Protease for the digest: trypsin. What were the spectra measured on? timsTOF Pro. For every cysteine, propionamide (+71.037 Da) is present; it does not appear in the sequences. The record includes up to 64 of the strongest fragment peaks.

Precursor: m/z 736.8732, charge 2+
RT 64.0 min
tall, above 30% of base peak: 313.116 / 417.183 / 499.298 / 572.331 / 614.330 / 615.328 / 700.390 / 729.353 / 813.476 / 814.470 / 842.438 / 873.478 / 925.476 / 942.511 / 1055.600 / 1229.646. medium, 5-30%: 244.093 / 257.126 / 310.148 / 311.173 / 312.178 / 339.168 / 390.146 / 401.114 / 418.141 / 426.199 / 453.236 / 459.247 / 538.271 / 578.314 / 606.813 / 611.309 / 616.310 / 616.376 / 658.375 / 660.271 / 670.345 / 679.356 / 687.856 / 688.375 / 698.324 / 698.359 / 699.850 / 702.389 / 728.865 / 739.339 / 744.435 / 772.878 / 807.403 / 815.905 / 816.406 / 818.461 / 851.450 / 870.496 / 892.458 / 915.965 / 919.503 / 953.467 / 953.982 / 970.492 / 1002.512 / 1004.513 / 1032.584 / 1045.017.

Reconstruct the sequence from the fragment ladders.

A precursor at m/z 736.8732 with charge 2+ means a neutral mass of 1471.732 Da.

Series: y; read from: C-terminus; start: water plus a proton (19.018):
y2 312.178: +293.160 = a gap that could be H + R
y3 459.247: +147.069 = F
y4 572.331: +113.084 = L/I
y5 700.390: +128.059 = Q
y6 813.476: +113.086 = L/I
y7 942.511: +129.035 = E
y8 1055.600: +113.089 = L/I
y9 1229.646: +174.046 = C(+71.04)
What remains between the final y ion and the whole peptide (MH+)? 243.09 = a gap that could be D + Q, or E + N, or G + W

The b series goes from the N-terminus, and its starting value is a proton (1.007):
b2 244.093: +243.086 = a gap that could be D + Q, or E + N, or G + W
b3 418.141: +174.048 = C(+71.04)
b5 660.271: +242.130 = a gap that could be E + L/I, or K + N

So far the sequence reads [243.086]CLELQLF[293.160], with masses in place of the unread parts. Any L could be I.

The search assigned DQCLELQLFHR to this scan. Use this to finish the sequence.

DQ weighs 243.086, for the gap of 243.086.
HR weighs 293.160, for the gap of 293.160.
The peptide's calculated mass is 1471.724 Da.

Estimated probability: 0.99
Assignments: 244.093 [b2], 312.178 [y2], 390.146 [a3], 401.114 [b3-NH3], 417.183 [internal CLE], 418.141 [b3], 459.247 [y3], 572.331 [y4], 606.813 [y9-NH3++], 615.328 [y9++], 660.271 [b5], 670.345 [y10-H2O++], 679.356 [y10++], 700.390 [y5], 813.476 [y6], 942.511 [y7], 1055.600 [y8], 1229.646 [y9]